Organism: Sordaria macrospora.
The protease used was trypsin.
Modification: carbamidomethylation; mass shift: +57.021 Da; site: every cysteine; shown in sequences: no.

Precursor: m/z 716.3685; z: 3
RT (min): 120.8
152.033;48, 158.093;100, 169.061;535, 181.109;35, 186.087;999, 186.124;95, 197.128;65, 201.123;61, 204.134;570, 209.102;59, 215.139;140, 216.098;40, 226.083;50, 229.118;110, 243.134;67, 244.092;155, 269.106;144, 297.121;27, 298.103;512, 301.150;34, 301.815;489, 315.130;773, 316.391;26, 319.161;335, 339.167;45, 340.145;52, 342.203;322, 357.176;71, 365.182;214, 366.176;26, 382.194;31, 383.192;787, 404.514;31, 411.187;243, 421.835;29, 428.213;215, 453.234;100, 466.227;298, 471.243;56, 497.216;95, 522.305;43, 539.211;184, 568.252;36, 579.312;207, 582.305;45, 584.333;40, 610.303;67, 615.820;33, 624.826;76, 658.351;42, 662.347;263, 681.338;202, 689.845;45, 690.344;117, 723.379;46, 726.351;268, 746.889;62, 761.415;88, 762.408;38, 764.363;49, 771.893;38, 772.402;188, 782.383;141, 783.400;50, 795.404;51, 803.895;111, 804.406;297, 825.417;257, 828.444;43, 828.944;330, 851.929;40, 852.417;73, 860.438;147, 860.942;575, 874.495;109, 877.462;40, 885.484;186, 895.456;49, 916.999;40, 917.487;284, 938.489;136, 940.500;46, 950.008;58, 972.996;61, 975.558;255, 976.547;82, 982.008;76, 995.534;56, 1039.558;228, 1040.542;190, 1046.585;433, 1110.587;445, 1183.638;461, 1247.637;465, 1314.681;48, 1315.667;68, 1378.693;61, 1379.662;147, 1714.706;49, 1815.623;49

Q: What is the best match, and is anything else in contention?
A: ANELLDIMHATLVM[Oxidation]LFDGK
Assignment confidence: 0.99

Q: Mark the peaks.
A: 158.093 (a_2); 169.061 (b_2-NH3); 181.109 (internal HA-CO); 186.087 (b_2); 186.124 (y_2-H2O); 197.128 (internal TL-H2O); 201.123 (internal LD-CO); 204.134 (y_2); 209.102 (internal HA); 215.139 (internal TL); 216.098 (internal NE-CO); 226.083 (internal NE-H2O); 229.118 (internal LD); 243.134 (internal EL); 244.092 (internal NE); 269.106 (internal MH); 297.121 (b_3-H2O); 298.103 (b_3-NH3); 301.150 (y_3-H2O); 315.130 (b_3); 319.161 (y_3); 339.167 (internal NEL-H2O); 340.145 (internal MHA); 342.203 (internal LLD); 357.176 (internal NEL); 411.187 (b_4-NH3); 428.213 (b_4); 466.227 (y_4); 471.243 (internal ELLD); 497.216 (internal DIMH); 579.312 (y_5); 615.820 (y_11-NH3++); 662.347 (y_6-CH4SO); 681.338 (y_12-NH3++); 689.845 (y_12++); 726.351 (y_6); 761.415 (y_7-CH4SO); 803.895 (y_14++); 825.417 (y_7); 828.444 (y_15-CH4SO++); 851.929 (y_15-NH3++); 860.438 (y_15++); 916.999 (y_16++); 938.489 (y_8); 972.996 (y_17-NH3++); 1039.558 (y_9); 1046.585 (y_10-CH4SO); 1110.587 (y_10); 1183.638 (y_11-CH4SO); 1247.637 (y_11); 1314.681 (y_12-CH4SO); 1378.693 (y_12)

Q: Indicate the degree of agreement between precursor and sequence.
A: The theoretical m/z is 716.3674, which gives an error of +1.6 ppm.

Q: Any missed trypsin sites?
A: Missed cleavages: none.

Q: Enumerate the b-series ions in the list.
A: b2, b3 and b4.